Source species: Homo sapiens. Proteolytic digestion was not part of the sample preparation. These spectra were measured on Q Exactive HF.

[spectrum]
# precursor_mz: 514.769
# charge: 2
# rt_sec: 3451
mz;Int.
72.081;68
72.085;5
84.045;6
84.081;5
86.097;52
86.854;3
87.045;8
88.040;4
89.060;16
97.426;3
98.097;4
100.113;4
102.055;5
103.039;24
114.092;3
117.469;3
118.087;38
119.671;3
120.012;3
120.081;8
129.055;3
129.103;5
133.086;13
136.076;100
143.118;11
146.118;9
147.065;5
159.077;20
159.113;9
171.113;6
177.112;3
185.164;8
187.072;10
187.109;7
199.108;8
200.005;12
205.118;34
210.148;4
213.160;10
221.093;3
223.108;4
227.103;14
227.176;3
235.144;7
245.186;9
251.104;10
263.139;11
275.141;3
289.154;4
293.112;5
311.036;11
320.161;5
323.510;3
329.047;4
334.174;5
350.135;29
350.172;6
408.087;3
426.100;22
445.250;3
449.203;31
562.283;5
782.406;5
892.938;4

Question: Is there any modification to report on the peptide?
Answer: No.

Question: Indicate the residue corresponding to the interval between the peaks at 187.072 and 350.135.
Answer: They sit 163.063 apart, and that matches tyrosine (Y) (residue mass 163.063).

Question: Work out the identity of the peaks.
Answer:
m/z 72.081: immonium V
m/z 86.097: immonium L/I
m/z 88.040: a1
m/z 118.087: y1
m/z 136.076: immonium Y
m/z 159.077: a2
m/z 185.164: int VI-CO
m/z 187.072: b2
m/z 187.109: y2-H2O
m/z 205.118: y2
m/z 213.160: int VI
m/z 223.108: int YS-CO
m/z 235.144: int YV-CO
m/z 251.104: int YS
m/z 263.139: int YV
m/z 334.174: int AYV
m/z 350.135: b3
m/z 350.172: y3-H2O
m/z 449.203: b4
m/z 562.283: b5

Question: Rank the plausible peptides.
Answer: DAYVIVYSV
Confidence in the match: 99%